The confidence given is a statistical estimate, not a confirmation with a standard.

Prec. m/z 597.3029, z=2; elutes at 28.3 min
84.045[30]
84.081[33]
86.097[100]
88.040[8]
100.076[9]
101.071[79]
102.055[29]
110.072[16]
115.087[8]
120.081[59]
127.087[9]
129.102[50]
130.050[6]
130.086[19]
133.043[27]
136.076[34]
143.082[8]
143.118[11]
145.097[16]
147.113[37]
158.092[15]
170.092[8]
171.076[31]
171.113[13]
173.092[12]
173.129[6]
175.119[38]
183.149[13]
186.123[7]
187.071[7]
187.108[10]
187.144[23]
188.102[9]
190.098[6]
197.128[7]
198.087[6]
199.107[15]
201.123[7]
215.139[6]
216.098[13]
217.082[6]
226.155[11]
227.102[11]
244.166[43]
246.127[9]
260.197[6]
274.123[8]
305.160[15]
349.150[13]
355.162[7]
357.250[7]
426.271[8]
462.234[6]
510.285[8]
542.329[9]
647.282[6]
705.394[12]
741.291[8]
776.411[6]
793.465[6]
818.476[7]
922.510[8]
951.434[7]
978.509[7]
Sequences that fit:
1. [Carbamidomethyl]-ASC[Carbamidomethyl]LYGQLPK (70%)
Precursor neutral mass: 1192.591 Da
Peak identities:
- imm Q-NH3, 84.045
- imm K-NH3, 84.081
- imm L/I, 86.097
- a1, 101.071
- y1-H2O, 129.102
- y1-NH3, 130.086
- imm C(cam), 133.043
- imm Y, 136.076
- y1, 147.113
- a2, 188.102
- b2-H2O, 198.087
- b2, 216.098
- y2-H2O, 226.155
- y2, 244.166
- internal-YGQ, 349.150
- y3, 357.250
- internal-LYGQ, 462.234
- y5, 542.329
- y6, 705.394
- y7, 818.476
- y8, 978.509

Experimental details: Sample: Homo sapiens. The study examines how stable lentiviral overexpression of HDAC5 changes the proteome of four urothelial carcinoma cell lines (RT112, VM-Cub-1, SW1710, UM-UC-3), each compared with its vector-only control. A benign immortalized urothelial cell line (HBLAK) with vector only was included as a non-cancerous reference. Experimental condition: strain: UM-UC-3; material: cultured cells; genotype: HDAC5 overexpression (lentiviral); health: urothelial carcinoma; medium: DMEM GlutaMAX with 10% fetal calf serum. enzyme=trypsin. Spectra were recorded on Q Exactive using HCD fragmentation.